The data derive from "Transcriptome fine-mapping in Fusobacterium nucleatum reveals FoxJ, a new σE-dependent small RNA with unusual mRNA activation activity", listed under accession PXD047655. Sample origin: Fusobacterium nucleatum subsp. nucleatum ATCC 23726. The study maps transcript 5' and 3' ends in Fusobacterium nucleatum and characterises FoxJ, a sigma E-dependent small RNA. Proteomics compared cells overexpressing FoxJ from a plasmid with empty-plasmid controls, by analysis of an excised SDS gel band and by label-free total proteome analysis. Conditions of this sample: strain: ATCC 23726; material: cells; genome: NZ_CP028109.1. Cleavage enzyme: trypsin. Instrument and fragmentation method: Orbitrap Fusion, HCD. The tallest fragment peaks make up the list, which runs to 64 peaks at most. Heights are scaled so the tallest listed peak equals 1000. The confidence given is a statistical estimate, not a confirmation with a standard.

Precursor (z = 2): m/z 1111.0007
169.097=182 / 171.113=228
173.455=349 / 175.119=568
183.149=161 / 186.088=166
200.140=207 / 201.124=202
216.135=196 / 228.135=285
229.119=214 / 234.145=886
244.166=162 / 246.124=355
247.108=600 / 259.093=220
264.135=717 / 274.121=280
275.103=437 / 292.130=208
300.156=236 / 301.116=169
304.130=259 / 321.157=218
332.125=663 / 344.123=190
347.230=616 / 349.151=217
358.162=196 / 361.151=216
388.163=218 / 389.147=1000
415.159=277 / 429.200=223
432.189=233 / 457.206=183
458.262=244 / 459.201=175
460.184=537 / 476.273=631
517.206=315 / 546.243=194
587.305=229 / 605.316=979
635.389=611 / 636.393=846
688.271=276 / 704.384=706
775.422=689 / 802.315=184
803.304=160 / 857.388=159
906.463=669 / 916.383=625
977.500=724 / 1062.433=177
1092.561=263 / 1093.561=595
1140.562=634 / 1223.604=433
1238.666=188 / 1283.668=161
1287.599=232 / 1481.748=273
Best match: QYGGAGGDNLM(ox)YAMAVEELSK as its M+1 isotope
Confidence in the match: probable
PTMs: oxidation on M11
Molecular formula: C94H146N24O34S2
Share of listed intensity explained: 71%
Backbone bonds with an ion: 12 of 20
Neutral mass: 2219.987 Da (M+1 peak)
Order taken from the database: Q1-Y2, G4-L10, S20-K21
Matched peaks: 234.145 = y2, 347.230 = y3, 476.273 = y4, 605.316 = y5, 704.384 = y6, 775.422 = y7, 906.463 = y8, 977.500 = y9, 1140.562 = y10, 1287.599 = y11, 292.130 = b2, 349.151 = b3, 216.135 = y2-H2O, 458.262 = y4-H2O, 587.305 = y5-H2O, 1223.604 = y11-CH4SO, 274.121 = b2-H2O, 275.103 = b2-NH3, 332.125 = b3-NH3, 388.163 = b4-H2O, 389.147 = b4-NH3, 459.201 = b5-H2O, 460.184 = b5-NH3, 517.206 = b6-NH3, 688.271 = b8-H2O, 802.315 = b9-H2O, 803.304 = b9-NH3, 916.383 = b10-NH3, 1062.433 = b11-H2O, 264.135 = a2, 321.157 = a3, 171.113 = int(AV), 186.088 = int(GGA), 200.140 = int(NL-CO), 201.124 = int(LS), 228.135 = int(NL), 229.119 = int(VE), 259.093 = int(EE), 300.156 = int(AVE), 301.116 = int(AGGD), 344.123 = int(GGDN), 358.162 = int(VEE), 429.200 = int(AVEE)